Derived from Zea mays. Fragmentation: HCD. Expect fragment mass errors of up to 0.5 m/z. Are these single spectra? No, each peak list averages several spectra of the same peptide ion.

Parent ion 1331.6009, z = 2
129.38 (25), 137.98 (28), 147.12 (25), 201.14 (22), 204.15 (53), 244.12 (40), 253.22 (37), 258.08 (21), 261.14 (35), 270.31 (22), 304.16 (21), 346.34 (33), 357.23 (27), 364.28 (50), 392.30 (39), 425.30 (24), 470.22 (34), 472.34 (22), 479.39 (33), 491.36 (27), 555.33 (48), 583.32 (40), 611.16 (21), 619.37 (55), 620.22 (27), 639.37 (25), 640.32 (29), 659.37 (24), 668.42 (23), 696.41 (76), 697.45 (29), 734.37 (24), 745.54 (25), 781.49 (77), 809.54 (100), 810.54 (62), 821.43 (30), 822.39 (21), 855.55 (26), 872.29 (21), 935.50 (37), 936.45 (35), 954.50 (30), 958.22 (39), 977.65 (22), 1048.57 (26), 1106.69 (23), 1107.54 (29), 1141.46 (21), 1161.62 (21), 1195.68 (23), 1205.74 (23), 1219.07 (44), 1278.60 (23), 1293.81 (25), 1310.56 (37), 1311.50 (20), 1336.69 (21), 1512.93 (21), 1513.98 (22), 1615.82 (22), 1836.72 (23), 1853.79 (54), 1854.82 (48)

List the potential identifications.
LLHDC(cam)GLPAEDMDFINSDGAVMNK - very high

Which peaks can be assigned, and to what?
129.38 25 ?
137.98 28 ?
147.12 25 y1
201.14 22 ?
204.15 53 ?
244.12 40 ?
253.22 37 ?
258.08 21 ?
261.14 35 y2
270.31 22 ?
304.16 21 ?
346.34 33 b3-H2O
357.23 27 ?
364.28 50 b3
392.30 39 y3
425.30 24 ?
470.22 34 ?
472.34 22 ?
479.39 33 b4
491.36 27 y4
555.33 48 ?
583.32 40 ?
611.16 21 a5
619.37 55 y6
620.22 27 y6 13C
639.37 25 b5
640.32 29 ?
659.37 24 ?
668.42 23 a6
696.41 76 b6
697.45 29 b6 13C
734.37 24 y7
745.54 25 ?
781.49 77 a7
809.54 100 b7
810.54 62 b7 13C
821.43 30 y8
822.39 21 y8 13C
855.55 26 ?
872.29 21 ?
935.50 37 y9
936.45 35 ?
954.50 30 ?
958.22 39 ?
977.65 22 b9
1048.57 26 y10
1106.69 23 b10
1107.54 29 ?
1141.46 21 ?
1161.62 21 ?
1195.68 23 y11
1205.74 23 ?
1219.07 44 ?
1278.60 23 ?
1293.81 25 ?
1310.56 37 y12
1311.50 20 y12 13C
1336.69 21 ?
1512.93 21 ?
1513.98 22 ?
1615.82 22 ?
1836.72 23 y17-NH3
1853.79 54 y17
1854.82 48 y17 13C

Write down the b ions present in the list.
b3, b4, b5, b6, b7, b9 and b10.

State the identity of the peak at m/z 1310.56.
It is y12 at m/z 1310.56: the last 12 residues (DFINSDGAVMNK), charge 1+.

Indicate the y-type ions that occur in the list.
y1, y2, y3, y4, y6, y7, y8, y9, y10, y11, y12 and y17.

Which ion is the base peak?
m/z 809.54 is identified as b7, representing the first 7 residues (LLHDCGL), charge 1+.